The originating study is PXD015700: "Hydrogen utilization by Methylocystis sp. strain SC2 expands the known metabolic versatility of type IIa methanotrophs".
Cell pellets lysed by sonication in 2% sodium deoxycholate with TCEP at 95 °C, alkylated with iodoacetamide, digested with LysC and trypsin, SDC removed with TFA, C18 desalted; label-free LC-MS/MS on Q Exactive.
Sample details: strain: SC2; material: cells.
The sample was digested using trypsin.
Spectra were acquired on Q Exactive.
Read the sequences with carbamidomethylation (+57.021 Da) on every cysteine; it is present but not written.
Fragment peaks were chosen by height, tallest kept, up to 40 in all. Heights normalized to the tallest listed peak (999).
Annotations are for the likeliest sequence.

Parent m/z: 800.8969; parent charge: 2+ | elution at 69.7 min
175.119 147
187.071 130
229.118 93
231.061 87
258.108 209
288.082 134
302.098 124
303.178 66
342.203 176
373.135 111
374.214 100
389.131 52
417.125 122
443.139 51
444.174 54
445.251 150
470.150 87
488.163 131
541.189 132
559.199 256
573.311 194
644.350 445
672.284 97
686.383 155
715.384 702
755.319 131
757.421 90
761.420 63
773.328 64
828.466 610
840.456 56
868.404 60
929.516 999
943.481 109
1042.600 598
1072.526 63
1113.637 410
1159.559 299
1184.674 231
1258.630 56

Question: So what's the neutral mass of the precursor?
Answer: 1599.779 Da = 2 × (m/z − 1.00728).

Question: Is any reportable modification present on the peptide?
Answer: No, there is none to report.

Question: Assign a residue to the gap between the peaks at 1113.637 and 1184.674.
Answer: That is a gap of 71.037, so it matches alanine (A) (residue mass 71.037).

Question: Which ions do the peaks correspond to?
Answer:
175.12 → y1+
187.07 → int GE
231.06 → b2+
258.11 → int GEA
288.08 → b3+
302.10 → int DGE
303.18 → y2+
373.14 → int DGEA
374.21 → y3+
389.13 → a4+
417.13 → b4+
445.25 → y4+
470.15 → b5-H2O+
488.16 → b5+
541.19 → b6-H2O+
559.20 → b6+
573.31 → y5+
644.35 → y6+
672.28 → b7+
715.38 → y7+
755.32 → b8-H2O+
773.33 → b8+
828.47 → y8+
868.40 → b9-H2O+
929.52 → y9+
1042.60 → y10+
1113.64 → y11+
1184.67 → y12+

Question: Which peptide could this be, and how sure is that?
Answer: DDGEAALTLAAQAAQR [0.99]
Another precursor seems to contribute: LDLVSEDAAPTELAR [z=2] - b2+ 229.12, b3+ 342.20, y6+ 686.38, y7+ 757.42, y9+ 943.48, y10+ 1072.53, y11+ 1159.56, y12+ 1258.63